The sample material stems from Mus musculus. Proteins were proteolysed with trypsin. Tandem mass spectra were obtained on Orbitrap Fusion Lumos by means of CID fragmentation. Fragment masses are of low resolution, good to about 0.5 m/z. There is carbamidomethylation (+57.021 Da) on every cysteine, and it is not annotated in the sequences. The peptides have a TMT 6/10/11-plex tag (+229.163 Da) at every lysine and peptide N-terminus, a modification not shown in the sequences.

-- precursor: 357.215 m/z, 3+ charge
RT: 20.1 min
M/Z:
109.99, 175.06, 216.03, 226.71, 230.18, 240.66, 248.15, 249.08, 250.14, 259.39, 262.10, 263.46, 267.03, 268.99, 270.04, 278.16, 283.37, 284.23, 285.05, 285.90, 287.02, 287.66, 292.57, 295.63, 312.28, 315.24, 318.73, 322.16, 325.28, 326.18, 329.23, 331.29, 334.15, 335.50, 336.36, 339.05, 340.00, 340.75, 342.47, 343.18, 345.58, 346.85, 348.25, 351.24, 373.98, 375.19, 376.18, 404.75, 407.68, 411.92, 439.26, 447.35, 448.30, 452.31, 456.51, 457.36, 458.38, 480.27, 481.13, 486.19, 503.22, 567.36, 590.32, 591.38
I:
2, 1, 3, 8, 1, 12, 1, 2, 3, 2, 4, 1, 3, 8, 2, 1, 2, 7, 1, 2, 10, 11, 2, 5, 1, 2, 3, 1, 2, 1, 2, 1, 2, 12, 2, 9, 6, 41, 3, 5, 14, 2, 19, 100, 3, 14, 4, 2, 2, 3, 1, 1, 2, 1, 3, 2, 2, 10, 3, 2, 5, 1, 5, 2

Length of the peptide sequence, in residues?
The peptide has 7 residues.

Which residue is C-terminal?
Arginine, i.e. R.

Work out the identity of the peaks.
240.66 -> b_2^2+, 262.10 -> y_2, 295.63 -> y_5^2+, 343.18 -> b_1, 348.25 -> b_4^2+, 351.24 -> precursor-18^3+, 375.19 -> y_3, 376.18 -> y_3 isotope, 448.30 -> b_6^2+, 480.27 -> b_2, 481.13 -> b_2 isotope, 503.22 -> y_4, 590.32 -> y_5, 591.38 -> y_5 isotope

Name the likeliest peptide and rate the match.
LHSQISR (95%) / LHSQLSR (5%)